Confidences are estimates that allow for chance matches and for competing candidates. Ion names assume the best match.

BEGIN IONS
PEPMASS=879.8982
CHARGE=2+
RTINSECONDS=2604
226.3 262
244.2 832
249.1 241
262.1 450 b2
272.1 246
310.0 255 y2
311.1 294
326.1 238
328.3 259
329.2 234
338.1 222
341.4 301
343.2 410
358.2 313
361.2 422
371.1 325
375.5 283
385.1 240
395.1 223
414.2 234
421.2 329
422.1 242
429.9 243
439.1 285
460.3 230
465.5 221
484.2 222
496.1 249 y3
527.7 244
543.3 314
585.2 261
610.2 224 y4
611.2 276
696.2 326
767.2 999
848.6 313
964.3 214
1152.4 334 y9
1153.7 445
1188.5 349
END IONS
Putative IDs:
1. M(ox)NMTINEDALNWYK, fairly confident
Modified residues: oxidation on M1
Chemical formula: C76H115N19O25S2
Calculated mass: 1757.7753 Da
Matched intensity: 12%
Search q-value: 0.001
Taxon: Bacillus subtilis
Precursor neutral mass: 1757.782 Da

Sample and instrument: Source species: Bacillus subtilis subsp. subtilis NCIB 3610 = ATCC 6051 = DSM 10. Experimental condition: strain: NCIB 3610; material: pellicle biofilm cells; time: 28 h. Digestion was done with trypsin. These are HCD spectra. Fragment tolerance: 0.5 m/z.